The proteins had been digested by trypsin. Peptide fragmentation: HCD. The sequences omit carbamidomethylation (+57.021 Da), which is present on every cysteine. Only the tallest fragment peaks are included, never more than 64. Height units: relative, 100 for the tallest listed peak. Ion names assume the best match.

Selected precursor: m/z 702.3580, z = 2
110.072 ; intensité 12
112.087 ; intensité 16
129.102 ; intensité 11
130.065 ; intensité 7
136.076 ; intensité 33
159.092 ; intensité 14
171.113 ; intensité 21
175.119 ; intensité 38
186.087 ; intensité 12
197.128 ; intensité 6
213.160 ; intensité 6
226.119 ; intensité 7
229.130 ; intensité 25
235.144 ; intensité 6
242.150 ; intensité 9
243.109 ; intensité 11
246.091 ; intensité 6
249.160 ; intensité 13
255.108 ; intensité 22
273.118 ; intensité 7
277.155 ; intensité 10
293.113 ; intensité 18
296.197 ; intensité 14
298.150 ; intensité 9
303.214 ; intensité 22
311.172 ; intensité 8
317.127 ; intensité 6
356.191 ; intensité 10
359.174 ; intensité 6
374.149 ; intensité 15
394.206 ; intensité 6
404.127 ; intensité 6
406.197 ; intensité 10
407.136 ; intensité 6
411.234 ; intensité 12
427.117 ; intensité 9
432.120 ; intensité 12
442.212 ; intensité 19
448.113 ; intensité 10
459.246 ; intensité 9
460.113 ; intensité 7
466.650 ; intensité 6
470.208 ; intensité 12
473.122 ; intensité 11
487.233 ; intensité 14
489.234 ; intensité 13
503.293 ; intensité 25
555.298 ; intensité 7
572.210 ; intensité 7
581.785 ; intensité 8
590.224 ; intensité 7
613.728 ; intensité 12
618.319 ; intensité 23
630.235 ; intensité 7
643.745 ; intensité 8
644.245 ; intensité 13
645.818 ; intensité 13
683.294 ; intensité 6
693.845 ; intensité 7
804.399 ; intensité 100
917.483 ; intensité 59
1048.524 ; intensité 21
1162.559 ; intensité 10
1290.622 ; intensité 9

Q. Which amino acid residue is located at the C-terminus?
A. R, that is, arginine.

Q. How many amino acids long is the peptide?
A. A total of 12 residues.

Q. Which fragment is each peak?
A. 175.119 is y1; 303.214 is y2; 503.293 is y4; 618.319 is y5; 804.399 is y6; 917.483 is y7; 459.246 is y7++; 1048.524 is y8; 1162.559 is y9; 581.785 is y9++; 1290.622 is y11; 645.818 is y11++; 171.113 is b2; 242.150 is b3; 356.191 is b4; 487.233 is b5; 470.208 is b5-NH3; 693.845 is precursor-NH3++; 186.087 is AN internal; 243.109 is GAN internal; 246.091 is NM internal; 317.127 is ANM internal; 359.174 is NMI internal; 374.149 is GANM internal; 112.087 is R-NH3 immonium; 159.092 is W immonium

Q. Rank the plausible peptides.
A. IGANMIWDAEKR (0.99)

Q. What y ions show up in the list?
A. y1, y2, y4, y5, y6, y7, y8, y9 and y11.